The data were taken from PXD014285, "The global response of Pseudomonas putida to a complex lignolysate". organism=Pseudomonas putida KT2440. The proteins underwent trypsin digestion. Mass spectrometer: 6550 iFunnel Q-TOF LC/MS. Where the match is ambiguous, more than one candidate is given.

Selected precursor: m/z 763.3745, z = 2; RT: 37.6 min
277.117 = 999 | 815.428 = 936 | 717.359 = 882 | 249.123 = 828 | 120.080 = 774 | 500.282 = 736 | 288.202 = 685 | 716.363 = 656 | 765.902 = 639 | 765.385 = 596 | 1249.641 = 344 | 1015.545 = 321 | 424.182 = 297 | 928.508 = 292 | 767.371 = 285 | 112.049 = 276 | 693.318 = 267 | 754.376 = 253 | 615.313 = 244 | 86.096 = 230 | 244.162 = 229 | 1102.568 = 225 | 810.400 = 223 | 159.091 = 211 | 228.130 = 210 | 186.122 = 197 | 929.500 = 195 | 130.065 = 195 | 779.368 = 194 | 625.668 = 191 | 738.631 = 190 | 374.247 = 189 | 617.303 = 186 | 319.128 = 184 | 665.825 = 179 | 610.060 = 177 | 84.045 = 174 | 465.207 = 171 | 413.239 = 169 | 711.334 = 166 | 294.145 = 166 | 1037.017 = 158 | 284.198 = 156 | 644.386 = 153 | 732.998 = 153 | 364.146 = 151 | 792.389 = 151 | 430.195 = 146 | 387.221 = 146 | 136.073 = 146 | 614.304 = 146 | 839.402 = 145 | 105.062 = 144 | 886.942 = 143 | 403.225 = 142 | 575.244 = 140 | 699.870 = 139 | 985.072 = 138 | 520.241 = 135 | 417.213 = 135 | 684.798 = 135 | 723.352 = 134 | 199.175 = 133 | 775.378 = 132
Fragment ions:
84.045 → Imm-E-H2O
86.096 → Imm-L/I
120.080 → Imm-F
249.123 → a2+
277.117 → b2+
288.202 → y2+
387.221 → int SSLV
403.225 → y3+
424.182 → b3+
500.282 → y4+
615.313 → y5+
693.318 → b6-H2O+
711.334 → b6+
716.363 → y6+
754.376 → parent-H2O++
792.389 → b7-H2O+
810.400 → b7+
815.428 → y7+
928.508 → y8+
1015.545 → y9+
1102.568 → y10+
1249.641 → y11+
Likeliest peptide: FEFSSLVTDPDIR, 0.99
Mods: none
Theoretical neutral mass: 1524.7460 Da
Intensity explained: 51%
Bond coverage: 10 of 12
Precursor neutral mass: 1524.734 Da